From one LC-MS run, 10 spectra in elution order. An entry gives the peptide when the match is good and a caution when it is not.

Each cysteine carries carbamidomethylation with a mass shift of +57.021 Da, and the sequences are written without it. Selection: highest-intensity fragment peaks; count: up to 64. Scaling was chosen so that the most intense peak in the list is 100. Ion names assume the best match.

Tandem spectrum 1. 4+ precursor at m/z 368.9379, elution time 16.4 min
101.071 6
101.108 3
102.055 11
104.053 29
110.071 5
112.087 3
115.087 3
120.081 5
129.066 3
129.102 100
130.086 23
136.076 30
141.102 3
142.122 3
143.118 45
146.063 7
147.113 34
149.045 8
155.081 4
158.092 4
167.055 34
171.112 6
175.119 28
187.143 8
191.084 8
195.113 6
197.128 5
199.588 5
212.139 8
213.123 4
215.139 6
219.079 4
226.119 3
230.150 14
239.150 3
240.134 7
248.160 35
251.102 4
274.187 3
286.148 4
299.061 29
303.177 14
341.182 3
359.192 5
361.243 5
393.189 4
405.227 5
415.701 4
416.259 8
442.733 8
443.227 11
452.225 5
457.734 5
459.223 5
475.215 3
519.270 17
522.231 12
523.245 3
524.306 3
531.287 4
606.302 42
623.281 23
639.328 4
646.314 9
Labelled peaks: 101.108 imm K; 102.055 imm E; 104.053 imm M; 129.102 y1-H2O; 130.086 y1-NH3; 136.076 imm Y; 147.113 y1; 212.139 b2-H2O; 213.123 b2-NH3; 230.150 b2; 248.160 y2; 341.182 b3-H2O; 359.192 b3; 361.243 y3; 457.734 y7++; 475.215 b8++; 524.306 y4; 639.328 y5
Ranking:
  TKEEAM[+15.9949]KDYITK [almost certain]
Elemental formula: C63H105N15O23S
Precursor error: -0.2 ppm
Matched intensity: 42%
Cleavages seen: 8 of 11

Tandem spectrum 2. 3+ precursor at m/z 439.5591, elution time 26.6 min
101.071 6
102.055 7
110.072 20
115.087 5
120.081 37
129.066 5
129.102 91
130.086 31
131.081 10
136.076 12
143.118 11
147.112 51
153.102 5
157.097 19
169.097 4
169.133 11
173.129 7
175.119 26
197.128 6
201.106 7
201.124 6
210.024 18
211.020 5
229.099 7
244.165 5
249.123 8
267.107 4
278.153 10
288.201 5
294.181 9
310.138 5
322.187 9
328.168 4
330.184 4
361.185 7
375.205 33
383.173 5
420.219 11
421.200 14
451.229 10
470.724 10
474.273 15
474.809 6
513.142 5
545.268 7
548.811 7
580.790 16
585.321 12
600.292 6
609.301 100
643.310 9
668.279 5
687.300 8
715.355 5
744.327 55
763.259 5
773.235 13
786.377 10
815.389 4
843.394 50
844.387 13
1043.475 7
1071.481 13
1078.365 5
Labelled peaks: 101.071 int GA-CO; 102.055 imm E; 129.066 int GA; 129.102 a2; 130.086 y1-NH3; 147.112 y1; 157.097 b2; 169.133 int VP-CO; 197.128 int VP; 201.106 int PM-CO; 229.099 int PM; 278.153 y2; 328.168 int VPM; 375.205 y3; 474.273 y4; 545.268 y9++; 580.790 y10++; 600.292 y11-H2O++; 609.301 y11++; 843.394 b8
Ranking:
  VGATNREDVPMK [almost certain]
Elemental formula: C54H93N17O19S
Precursor error: +0.0 ppm
Matched intensity: 52%
Cleavages seen: 7 of 11

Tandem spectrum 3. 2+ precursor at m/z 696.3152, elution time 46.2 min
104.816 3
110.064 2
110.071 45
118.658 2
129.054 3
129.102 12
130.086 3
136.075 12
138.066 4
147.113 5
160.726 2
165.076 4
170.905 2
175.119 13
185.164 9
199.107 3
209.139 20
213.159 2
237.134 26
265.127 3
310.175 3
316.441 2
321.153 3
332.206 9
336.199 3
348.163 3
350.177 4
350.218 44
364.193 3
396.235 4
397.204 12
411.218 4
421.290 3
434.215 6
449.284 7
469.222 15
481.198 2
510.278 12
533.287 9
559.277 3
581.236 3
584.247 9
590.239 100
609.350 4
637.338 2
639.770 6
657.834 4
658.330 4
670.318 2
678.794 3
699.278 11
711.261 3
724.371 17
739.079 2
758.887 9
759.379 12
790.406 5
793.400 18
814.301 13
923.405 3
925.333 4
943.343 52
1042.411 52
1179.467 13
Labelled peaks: 110.071 imm H; 136.075 imm Y; 175.119 y1; 185.164 a2; 209.139 int VH-CO; 213.159 b2; 237.134 int VH; 321.153 y2-NH3; 332.206 b3-H2O; 336.199 int VHV; 350.218 b3; 421.290 a4; 449.284 b4; 469.222 y3; 581.236 y9-H2O++; 584.247 y4; 590.239 y9++; 639.770 y10++; 699.278 y5; 814.301 y6; 923.405 b8; 925.333 y7-H2O; 943.343 y7; 1042.411 y8; 1179.467 y9
Ranking:
  LVHVEDDDMYR [almost certain]
Elemental formula: C59H90N16O21S
Precursor error: -2.1 ppm
Matched intensity: 71%
Cleavages seen: 9 of 10

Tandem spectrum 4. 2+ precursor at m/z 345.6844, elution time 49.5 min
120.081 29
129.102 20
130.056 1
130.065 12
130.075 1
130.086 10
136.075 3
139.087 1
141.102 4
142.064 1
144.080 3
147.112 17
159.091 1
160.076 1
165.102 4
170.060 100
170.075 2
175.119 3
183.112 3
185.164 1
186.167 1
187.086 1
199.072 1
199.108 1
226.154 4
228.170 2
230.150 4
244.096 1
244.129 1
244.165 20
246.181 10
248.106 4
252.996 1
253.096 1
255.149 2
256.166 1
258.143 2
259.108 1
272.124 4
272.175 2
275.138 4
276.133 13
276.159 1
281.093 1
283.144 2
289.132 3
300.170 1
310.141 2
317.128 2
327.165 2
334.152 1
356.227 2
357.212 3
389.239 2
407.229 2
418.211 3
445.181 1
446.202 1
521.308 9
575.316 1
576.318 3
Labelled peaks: 129.102 y1-H2O; 130.086 y1-NH3; 147.112 y1; 228.170 y2-H2O; 246.181 y2; 289.132 a4; 317.128 b4; 356.227 y3-H2O; 357.212 y3-NH3; 445.181 b5
Ranking:
  MAGGQVK [about even]

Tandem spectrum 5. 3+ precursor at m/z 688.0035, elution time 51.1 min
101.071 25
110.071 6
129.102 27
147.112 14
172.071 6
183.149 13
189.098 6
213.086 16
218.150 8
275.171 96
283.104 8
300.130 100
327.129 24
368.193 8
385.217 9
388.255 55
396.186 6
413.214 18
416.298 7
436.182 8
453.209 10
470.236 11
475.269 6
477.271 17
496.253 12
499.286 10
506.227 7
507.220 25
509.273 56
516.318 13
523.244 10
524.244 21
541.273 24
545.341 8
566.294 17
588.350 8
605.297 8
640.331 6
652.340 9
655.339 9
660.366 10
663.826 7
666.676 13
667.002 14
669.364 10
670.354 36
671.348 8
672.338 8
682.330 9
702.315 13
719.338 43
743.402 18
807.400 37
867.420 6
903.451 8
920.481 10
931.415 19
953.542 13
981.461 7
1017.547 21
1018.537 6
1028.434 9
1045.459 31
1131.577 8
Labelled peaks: 129.102 y1-H2O; 147.112 y1; 189.098 b3++; 327.129 int NPD; 416.298 y3; 477.271 y8-CH4SO++; 506.227 b4; 509.273 y8++; 545.341 y4; 566.294 y9++; 605.297 b5; 640.331 y11-CH4SO++; 655.339 b6-CH4SO; 660.366 y5; 663.826 y11-NH3++; 672.338 y11++; 682.330 precursor-NH3+++; 702.315 b6-NH3; 719.338 b6; 743.402 y6-CH4SO; 807.400 y6; 867.420 b8-CH4SO; 903.451 y7-NH3; 920.481 y7; 931.415 b8; 953.542 y8-CH4SO; 981.461 b9-CH4SO; 1017.547 y8; 1028.434 b9-NH3; 1045.459 b9; 1131.577 y9
Ranking:
  KTM[+15.9949]EVNPDNPIM[+15.9949]DELRK [almost certain]
Elemental formula: C85H144N24O31S2
Precursor error: +0.8 ppm
Matched intensity: 43%
Cleavages seen: 12 of 16

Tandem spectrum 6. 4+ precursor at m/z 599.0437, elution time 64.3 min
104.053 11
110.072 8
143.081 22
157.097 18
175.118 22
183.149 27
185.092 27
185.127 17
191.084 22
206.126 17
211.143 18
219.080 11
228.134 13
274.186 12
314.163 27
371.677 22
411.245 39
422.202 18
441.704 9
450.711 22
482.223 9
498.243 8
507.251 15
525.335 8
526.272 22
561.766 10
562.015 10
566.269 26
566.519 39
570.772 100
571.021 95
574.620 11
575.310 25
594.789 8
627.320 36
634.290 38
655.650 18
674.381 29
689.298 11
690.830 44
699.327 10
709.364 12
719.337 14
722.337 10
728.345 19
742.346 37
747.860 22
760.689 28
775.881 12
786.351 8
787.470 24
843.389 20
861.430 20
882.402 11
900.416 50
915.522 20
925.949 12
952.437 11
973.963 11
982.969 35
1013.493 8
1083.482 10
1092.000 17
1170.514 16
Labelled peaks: 104.053 imm M; 110.072 imm H; 157.097 int PS-CO; 175.118 y1; 183.149 a2; 185.092 int PS; 191.084 int SM-CO; 206.126 y3++; 211.143 b2; 219.080 int SM; 274.186 y2; 314.163 y5++; 371.677 y6++; 411.245 y3; 422.202 y7++; 441.704 b8-NH3++; 450.711 y8++; 482.223 int PPTAD; 498.243 y9-H2O++; 507.251 y9++; 526.272 y4; 570.772 y21++++; 571.021 y21++++ 13C; 574.620 y16+++; 594.789 precursor-NH3++++; 627.320 y5; 655.650 y18+++; 690.830 b13++; 699.327 y13++; 728.345 y20+++; 742.346 y6; 747.860 y14++; 760.689 y21+++; 775.881 b15++; 843.389 y7; 861.430 y16++; 882.402 b8-NH3; 900.416 y8; 925.949 y17++; 973.963 y18-H2O++; 982.969 y18++; 1013.493 y9; 1083.482 y20-NH3++; 1092.000 y20++
Ranking:
  LPSMNEARPPTADLGTDTDHVR [almost certain]
Elemental formula: C99H161N31O36S
Precursor error: +0.7 ppm
Matched intensity: 74%
Cleavages seen: 16 of 21

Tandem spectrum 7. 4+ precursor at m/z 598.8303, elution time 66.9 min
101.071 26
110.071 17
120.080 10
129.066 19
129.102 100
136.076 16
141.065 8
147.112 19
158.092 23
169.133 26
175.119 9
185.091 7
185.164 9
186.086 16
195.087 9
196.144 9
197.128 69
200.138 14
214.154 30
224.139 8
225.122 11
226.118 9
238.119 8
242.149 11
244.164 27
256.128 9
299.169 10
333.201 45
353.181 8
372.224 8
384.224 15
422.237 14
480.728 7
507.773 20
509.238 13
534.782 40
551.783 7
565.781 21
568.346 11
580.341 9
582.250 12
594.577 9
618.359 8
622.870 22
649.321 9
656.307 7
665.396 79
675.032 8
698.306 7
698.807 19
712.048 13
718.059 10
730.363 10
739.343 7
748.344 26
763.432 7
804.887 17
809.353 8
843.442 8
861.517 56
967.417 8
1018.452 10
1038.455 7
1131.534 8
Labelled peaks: 101.071 a1; 110.071 imm H; 129.066 int GA; 129.102 y1-H2O; 147.112 y1; 158.092 int QG-CO; 169.133 int PV-CO; 185.091 int PS; 186.086 int QG; 197.128 int PV; 200.138 int AK; 214.154 a2; 224.139 b2-H2O; 225.122 b2-NH3; 226.118 int GAP; 238.119 int PSA-H2O; 242.149 b2; 244.164 y2; 256.128 int PSA; 299.169 int QGL; 333.201 y7++; 353.181 b3-NH3; 372.224 y4; 384.224 int PSAK; 422.237 int PPVGA; 480.728 b8-H2O++; 509.238 b9-H2O++; 565.781 b10-H2O++; 568.346 y6; 580.341 int PSAKPV; 582.250 b5-H2O; 594.577 precursor-NH3++++; 622.870 y13++; 665.396 y7; 675.032 y20+++; 763.432 y16-NH3++; 861.517 y9; 1018.452 b9-NH3; 1131.534 b10-NH3
Ranking:
  QIQDDLHQGLPSAKPVPPVGAPK [highly likely]
Elemental formula: C107H174N30O32
Precursor error: +0.4 ppm
Matched intensity: 73%
Cleavages seen: 9 of 22

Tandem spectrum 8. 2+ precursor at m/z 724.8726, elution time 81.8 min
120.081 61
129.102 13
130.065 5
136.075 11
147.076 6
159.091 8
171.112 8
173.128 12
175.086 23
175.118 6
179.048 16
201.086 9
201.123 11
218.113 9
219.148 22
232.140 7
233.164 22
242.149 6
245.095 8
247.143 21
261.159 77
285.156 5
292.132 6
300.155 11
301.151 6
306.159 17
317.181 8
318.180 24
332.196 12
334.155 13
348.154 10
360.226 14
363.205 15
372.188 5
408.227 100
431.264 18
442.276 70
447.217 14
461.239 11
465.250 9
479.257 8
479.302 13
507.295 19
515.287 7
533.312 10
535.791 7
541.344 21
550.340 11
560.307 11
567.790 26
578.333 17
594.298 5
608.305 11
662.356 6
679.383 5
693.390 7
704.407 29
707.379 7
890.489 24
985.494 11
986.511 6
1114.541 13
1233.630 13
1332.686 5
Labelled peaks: 136.075 imm Y; 159.091 imm W; 173.128 a2; 175.118 y1; 201.123 b2; 232.140 y2; 442.276 y4; 535.791 y9-CH4SO++; 541.344 y5; 567.790 y9++; 704.407 y6; 890.489 y7
Ranking:
  LSGGPM[+15.9949]WYVPLGR [almost certain]
Elemental formula: C67H101N17O17S
Precursor error: +1.7 ppm
Matched intensity: 22%
Cleavages seen: 8 of 12

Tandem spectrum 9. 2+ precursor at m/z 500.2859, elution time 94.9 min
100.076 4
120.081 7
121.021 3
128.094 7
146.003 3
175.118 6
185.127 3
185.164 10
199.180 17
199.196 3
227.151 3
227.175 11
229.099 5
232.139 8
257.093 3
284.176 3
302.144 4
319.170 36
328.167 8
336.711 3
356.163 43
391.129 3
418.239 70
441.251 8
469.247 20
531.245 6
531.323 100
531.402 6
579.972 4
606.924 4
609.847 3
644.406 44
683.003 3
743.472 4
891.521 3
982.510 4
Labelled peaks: nothing assigned
Ranking: none found

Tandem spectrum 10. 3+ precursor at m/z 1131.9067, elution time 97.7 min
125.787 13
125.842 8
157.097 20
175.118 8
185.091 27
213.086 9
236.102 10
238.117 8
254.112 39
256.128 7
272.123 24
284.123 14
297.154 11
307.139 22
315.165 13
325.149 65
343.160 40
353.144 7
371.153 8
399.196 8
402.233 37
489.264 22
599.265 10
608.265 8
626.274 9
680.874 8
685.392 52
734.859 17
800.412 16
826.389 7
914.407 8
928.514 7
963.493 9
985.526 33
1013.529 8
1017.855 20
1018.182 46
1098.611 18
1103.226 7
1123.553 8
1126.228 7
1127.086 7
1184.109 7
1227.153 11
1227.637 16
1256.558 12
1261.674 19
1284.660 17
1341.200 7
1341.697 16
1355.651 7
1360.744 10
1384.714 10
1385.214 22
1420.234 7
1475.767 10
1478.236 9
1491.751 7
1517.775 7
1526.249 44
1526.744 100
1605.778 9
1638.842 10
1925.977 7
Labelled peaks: 157.097 a2; 185.091 b2; 213.086 int PD; 238.117 int PSA-H2O; 254.112 b3-H2O; 256.128 int PSA; 272.123 b3; 284.123 int APD; 315.165 a4; 325.149 b4-H2O; 343.160 b4; 371.153 int SAPD; 402.233 y4; 489.264 y5; 599.265 int PDASID; 608.265 b7-H2O; 626.274 b7; 680.874 y13++; 685.392 y7; 800.412 y8; 826.389 b9; 928.514 y9; 963.493 y18++; 985.526 y10; 1098.611 y11; 1126.228 precursor-NH3+++; 1127.086 y21++; 1256.558 b13; 1261.674 y12; 1284.660 y24++; 1341.200 y25++; 1341.697 y25++ 13C; 1360.744 y13; 1384.714 y26++; 1385.214 y26++ 13C; 1420.234 y27++; 1475.767 y14; 1638.842 y15; 1925.977 y18
Ranking:
  SPSAPDASIDSLDLVSSLYDVYLGKDPVSPSAK [almost certain]
Elemental formula: C150H237N35O54
Precursor error: +3.2 ppm
Matched intensity: 62%
Cleavages seen: 21 of 32

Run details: The sample under study is from Marchantia polymorpha. Conditions of this sample: run type: fraction series; material: thallus with rhizoids; pooled conditions: Tak-1, Tak-2, Mpfer-1, Mpmri-1; extract: strong cation exchange fractionation; fraction: SCX fraction 8. The digestion used trypsin. Instrument and fragmentation method: Q Exactive Plus, HCD.